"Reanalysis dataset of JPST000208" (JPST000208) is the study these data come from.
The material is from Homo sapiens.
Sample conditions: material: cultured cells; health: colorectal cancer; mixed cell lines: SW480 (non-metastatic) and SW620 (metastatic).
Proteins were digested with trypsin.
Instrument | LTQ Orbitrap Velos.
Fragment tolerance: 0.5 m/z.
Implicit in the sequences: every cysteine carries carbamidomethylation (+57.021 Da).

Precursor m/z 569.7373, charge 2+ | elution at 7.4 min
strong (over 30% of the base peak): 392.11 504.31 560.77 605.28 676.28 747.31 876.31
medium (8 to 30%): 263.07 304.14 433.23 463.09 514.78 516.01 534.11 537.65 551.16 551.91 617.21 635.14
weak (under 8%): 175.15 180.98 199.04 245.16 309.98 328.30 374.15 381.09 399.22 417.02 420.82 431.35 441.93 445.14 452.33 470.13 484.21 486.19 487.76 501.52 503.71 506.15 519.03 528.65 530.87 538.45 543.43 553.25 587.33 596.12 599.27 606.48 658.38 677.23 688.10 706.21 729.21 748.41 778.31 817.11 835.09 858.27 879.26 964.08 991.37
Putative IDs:
1) GCVGCATEER (prob. 0.98)
Chemical formula: C42H71N15O18S2
Precursor error: +5.0 ppm
Taxon: Homo sapiens
Residues whose order the peaks leave open: G1-G4, A6-T7
Interpreted peaks: 560.77 [p-H2O^2], 605.28 [y5], 534.11 [b5 or y4], 433.23 [y3], 516.01 [b5-H2O], 304.14 [y2], 688.10 [b7-H2O], 606.48 [y5 13C], 506.15 [a5], 374.15 [b4], 706.21 [b7], 175.15 [y1]